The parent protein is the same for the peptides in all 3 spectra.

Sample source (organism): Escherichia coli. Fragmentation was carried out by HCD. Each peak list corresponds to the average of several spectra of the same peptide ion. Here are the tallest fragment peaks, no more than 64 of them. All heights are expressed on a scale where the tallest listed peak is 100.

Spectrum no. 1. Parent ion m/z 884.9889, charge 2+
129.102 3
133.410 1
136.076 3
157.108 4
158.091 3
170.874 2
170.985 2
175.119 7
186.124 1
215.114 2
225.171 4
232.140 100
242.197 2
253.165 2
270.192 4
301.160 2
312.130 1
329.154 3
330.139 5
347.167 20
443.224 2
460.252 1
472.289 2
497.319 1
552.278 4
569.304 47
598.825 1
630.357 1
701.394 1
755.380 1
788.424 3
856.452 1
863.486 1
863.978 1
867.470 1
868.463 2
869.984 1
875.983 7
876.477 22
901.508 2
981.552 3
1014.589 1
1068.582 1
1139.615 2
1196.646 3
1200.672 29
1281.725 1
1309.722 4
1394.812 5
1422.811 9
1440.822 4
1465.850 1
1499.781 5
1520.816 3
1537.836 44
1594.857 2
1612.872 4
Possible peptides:
  RLPSDWLLSAGLIN[Deamidated]GR (confidence 99%)
Assignments:
175.119: y1
232.140: y2
347.167: y3
460.252: y4
630.357: y6
701.394: y7
788.424: y8
901.508: y9
1014.589: y10
1200.672: y11
1499.781: y14
1612.872: y15
270.192: b2
569.304: b5
755.380: b6
868.463: b7
981.552: b8
1068.582: b9
1139.615: b10
1196.646: b11
598.825: b11^2
1309.722: b12
1422.811: b13
1537.836: b14
1594.857: b15
157.108: y1-18
158.091: y1-17
215.114: y2-17
329.154: y3-18
330.139: y3-17
443.224: y4-17
253.165: b2-17
552.278: b5-17
1520.816: b14-17
242.197: a2
1281.725: a12
1394.812: a13
875.983: p-18^2
876.477: p-17^2

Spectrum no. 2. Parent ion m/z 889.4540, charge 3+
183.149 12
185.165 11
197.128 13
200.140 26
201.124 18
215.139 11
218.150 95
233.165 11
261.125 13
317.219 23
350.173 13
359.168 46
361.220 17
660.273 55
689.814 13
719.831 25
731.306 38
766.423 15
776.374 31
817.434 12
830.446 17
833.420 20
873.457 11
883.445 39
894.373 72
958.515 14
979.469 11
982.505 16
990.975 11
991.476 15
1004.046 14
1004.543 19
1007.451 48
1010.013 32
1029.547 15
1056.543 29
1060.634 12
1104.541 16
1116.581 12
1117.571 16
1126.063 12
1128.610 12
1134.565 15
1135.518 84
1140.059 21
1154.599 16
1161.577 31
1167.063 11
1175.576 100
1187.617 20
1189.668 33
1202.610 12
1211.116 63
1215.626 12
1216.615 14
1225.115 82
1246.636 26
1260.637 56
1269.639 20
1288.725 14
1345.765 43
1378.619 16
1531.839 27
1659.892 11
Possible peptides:
  RSDWDAYLQWGVEAFRINAAVAK (confidence 99%)
Assignments:
218.150: y2
317.219: y3
1060.634: y10
1189.668: y11
1288.725: y12
1345.765: y13
1531.839: y14
766.423: y14^2
1659.892: y15
830.446: y15^2
1004.046: y18^2
1154.599: y20^2
359.168: b3
660.273: b5
731.306: b6
894.373: b7
1007.451: b8
1135.518: b9
1378.619: b11
689.814: b11^2
990.975: b16^2
1104.541: b18^2
1140.059: b19^2
1175.576: b20^2
1225.115: b21^2
1260.637: b22^2
200.140: y2-18
201.124: y2-17
1246.636: y22-18^2
1167.063: b20-17^2
979.469: a8
883.445: p-18^3
991.476: b16^2 isotope
1004.543: y18^2 isotope

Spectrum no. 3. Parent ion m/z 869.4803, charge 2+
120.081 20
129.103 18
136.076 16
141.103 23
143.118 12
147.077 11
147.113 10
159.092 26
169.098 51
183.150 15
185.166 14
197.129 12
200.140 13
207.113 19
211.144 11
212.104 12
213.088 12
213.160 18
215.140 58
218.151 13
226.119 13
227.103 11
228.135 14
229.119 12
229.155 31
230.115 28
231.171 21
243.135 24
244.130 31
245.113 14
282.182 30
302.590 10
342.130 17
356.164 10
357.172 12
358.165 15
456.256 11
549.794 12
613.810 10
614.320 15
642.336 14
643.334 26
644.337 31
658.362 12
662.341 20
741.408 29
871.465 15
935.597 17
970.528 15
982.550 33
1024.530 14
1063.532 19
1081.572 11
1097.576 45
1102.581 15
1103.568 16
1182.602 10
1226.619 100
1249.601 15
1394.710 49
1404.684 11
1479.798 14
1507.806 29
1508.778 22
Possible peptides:
  RGIEWVQIDEPALVL (confidence 99%)
Assignments:
231.171: y2
456.256: b4
642.336: b5
741.408: b6
982.550: b8
1097.576: b9
1226.619: b10
613.810: b10^2
662.341: b11^2
1394.710: b12
1507.806: b13
213.160: y2-18
1479.798: a13
282.182: internal PAL
342.130: internal DEP
358.165: internal IDE
159.092: Imm-W

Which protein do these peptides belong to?
5-methyltetrahydropteroyltriglutamate--homocysteine methyltransferase (metE, P25665).

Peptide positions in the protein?
RGIEWVQIDEPALVL (201-215), RLPSDWLLSAGLINGR (279-294), RSDWDAYLQWGVEAFRINAAVAK (611-633).

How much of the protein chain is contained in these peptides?
Residue count: 54 covered of 753 total (7%).